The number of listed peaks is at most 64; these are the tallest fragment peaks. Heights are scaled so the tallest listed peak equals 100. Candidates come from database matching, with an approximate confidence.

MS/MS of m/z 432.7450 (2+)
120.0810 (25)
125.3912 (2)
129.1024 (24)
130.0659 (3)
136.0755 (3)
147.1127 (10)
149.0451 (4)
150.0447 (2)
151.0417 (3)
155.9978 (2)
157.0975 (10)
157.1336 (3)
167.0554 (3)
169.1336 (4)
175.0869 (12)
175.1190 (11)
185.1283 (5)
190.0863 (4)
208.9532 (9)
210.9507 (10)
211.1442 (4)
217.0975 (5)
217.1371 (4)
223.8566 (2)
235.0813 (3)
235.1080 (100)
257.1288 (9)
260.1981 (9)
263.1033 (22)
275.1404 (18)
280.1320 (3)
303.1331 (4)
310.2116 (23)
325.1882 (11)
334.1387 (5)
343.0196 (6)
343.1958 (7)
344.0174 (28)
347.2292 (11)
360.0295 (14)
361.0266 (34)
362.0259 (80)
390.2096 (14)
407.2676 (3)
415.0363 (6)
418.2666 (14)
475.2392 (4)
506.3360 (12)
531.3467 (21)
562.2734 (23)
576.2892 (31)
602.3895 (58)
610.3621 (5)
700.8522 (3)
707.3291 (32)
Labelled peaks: 147.1127: y1 +K; 260.1981: y2 +L; 347.2292: y3 +S; 418.2666: y4 +A; 531.3467: y5 +L; 602.3895: y6 +A; 263.1033: b2 +DF; 334.1387: b3 +A; 129.1024: y1-H2O; 235.1080: a2; 343.1958: int. ALAS; 120.0810: imm F
Peptide: DFALASLK, confident
Elemental formula: C40H65N9O12; Calculated mass: 863.4753 Da; Mass error: +0.2 ppm; Intensity explained: 39%; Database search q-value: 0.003; Measured neutral mass: 863.475 Da

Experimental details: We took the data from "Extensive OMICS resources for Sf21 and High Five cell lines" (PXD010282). Organisms in this study: Spodoptera frugiperda and Trichoplusia ni. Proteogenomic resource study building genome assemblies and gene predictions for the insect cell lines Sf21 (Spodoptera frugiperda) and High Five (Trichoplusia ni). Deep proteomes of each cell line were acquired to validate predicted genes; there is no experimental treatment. Conditions of this sample: strain: High Five; material: cells; extract: tryptic peptides, high pH reversed-phase prefractionated; method: MaxQuant Andromeda peak list, HCD FTMS. The proteins underwent trypsin digestion. The software merged each recognised isotope cluster into one peak at charge 1.